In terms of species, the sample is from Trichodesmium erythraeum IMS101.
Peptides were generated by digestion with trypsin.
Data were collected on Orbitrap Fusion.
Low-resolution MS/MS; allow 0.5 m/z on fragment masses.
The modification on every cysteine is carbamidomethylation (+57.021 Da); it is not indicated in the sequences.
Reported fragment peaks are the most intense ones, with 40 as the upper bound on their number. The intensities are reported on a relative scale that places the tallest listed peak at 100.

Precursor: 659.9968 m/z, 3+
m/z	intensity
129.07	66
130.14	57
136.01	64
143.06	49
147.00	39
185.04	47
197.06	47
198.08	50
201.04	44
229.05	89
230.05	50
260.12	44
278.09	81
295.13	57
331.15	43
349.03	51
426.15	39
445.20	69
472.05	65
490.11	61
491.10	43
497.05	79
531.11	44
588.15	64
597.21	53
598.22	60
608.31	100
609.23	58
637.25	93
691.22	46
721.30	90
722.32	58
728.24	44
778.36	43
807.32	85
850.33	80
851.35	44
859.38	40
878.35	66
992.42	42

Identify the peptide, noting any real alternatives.
  IDSPGGTVADSQEIYNALK: 0.99

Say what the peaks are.
y5 = 608.31; y6 = 721.30; b2 = 229.05; y7 = 850.33; y4 = 445.20; y1-H2O = 129.07; immonium Y = 136.01; y2 = 260.12; a2 = 201.04; y7 M+1 = 851.35; y3 = 331.15; y1 = 147.00